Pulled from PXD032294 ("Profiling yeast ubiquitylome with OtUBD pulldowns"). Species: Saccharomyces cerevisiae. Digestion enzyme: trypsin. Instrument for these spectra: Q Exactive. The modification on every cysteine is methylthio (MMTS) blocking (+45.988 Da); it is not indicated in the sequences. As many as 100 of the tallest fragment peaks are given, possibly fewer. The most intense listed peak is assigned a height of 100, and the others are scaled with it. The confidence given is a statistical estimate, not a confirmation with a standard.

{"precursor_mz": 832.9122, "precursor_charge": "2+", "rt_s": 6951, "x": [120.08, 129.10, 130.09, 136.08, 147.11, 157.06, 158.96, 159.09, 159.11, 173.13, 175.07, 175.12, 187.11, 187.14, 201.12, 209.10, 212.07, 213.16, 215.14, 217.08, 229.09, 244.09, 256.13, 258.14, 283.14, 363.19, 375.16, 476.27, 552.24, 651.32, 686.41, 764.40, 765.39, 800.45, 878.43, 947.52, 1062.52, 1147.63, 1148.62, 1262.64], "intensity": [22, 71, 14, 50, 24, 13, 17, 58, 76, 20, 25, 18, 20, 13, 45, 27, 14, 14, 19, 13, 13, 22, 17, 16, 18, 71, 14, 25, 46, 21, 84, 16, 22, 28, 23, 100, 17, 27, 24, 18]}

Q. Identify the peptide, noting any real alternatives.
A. SSNNDSIFNPIISEK
Estimated confidence: 99%

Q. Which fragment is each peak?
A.
147.11 y1
363.19 y3
476.27 y4
686.41 y6
800.45 y7
947.52 y8
1147.63 y10
1262.64 y11
175.07 b2
129.10 y1-H2O
130.09 y1-NH3
258.14 y2-H2O
157.06 b2-H2O
120.08 imm. F

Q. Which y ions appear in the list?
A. y1, y3, y4, y6, y7, y8, y10 and y11.

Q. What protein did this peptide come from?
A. Transcriptional regulatory protein ASH1 (ASH1, P34233), residues 318 to 332.

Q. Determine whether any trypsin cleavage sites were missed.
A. No, none.

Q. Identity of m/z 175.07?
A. Peak m/z 175.07 -> b2: the first 2 residues (SS), charge 1+.